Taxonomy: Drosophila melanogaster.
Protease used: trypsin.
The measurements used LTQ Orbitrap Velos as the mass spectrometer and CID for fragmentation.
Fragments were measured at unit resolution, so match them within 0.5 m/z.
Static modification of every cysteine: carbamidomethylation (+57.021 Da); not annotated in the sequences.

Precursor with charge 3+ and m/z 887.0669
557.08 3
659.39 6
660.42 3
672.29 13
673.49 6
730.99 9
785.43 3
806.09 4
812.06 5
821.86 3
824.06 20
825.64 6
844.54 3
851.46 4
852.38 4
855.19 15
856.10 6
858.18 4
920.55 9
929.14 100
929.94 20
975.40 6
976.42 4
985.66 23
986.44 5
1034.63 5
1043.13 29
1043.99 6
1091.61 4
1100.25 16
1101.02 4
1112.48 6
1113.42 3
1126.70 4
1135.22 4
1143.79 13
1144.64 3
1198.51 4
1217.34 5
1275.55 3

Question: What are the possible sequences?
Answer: EPFSNDLPIWNAYHSNDYGYTR (near certain)

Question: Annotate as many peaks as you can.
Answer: 659.39 (y5), 660.42 (y5 iso1), 672.29 (b6-H2O), 730.99 (y12^2), 785.43 (b7-H2O), 824.06 (y13^2), 929.14 (y15^2), 975.40 (y8), 976.42 (y8 iso1), 985.66 (y16^2), 1043.13 (y17^2), 1100.25 (y18^2), 1112.48 (y9), 1113.42 (y9 iso1), 1143.79 (y19^2), 1217.34 (y20^2), 1275.55 (y10)

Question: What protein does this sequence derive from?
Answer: Purple acid phosphatase (Dmel\CG1637, Q9VZ58), residues 389 to 410.